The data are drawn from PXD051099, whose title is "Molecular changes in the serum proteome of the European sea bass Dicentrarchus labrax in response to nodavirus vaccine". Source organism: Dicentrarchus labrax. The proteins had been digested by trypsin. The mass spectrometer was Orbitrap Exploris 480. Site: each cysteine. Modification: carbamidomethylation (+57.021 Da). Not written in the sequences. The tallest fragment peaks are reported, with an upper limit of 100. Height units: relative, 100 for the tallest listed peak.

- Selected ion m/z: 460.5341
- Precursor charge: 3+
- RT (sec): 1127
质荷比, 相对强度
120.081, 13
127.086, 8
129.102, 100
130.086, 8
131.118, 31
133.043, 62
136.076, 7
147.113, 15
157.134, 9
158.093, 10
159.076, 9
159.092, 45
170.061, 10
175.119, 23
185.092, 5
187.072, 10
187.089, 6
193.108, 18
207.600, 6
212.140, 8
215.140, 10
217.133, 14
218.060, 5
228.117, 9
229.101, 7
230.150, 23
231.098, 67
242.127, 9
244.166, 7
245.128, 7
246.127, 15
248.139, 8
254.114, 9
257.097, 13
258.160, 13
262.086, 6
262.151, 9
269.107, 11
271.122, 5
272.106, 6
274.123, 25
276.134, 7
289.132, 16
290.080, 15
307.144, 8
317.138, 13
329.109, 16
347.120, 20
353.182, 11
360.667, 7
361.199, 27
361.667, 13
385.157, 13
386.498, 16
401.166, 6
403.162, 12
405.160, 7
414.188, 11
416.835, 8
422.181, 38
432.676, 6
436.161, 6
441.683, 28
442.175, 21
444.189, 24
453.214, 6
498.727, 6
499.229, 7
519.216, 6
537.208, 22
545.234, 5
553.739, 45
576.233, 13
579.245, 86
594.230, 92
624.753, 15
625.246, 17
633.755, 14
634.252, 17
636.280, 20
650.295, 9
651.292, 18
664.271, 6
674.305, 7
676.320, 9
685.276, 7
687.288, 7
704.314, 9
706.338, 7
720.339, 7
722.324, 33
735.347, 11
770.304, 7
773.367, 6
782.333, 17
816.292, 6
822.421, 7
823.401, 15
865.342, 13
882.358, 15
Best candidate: LCE[Dehydrated]LCKGDCSR
ID confidence: probable, 85%
Other contenders: -
Modified residues: dehydration on E3 | Formula: C53H90N18O19S3 | Precursor mass error: +0.9 ppm | Share of listed intensity explained: 34% | Bonds covered: 10 of 10 | Measured neutral mass: 1378.580 Da | Order not shown by the fragments: none
Ions assigned: {"immonium C(cam)": 133.043, "y1-NH3": 158.093, "y1": 175.119, "y2-NH3": 245.128, "a2": 246.127, "y2": 262.151, "y4^2": 269.107, "b2": 274.123, "y6^2": 361.667, "b3": 385.157, "y3-NH3": 405.160, "y3": 422.181, "y7-H2O^2": 432.676, "y7^2": 441.683, "y4": 537.208, "y9^2": 553.739, "y5": 594.230, "y10-H2O^2": 624.753, "y10-NH3^2": 625.246, "y10^2": 633.755, "y10^2 isotope": 634.252, "y6-H2O": 704.314, "y6": 722.324, "y7": 882.358}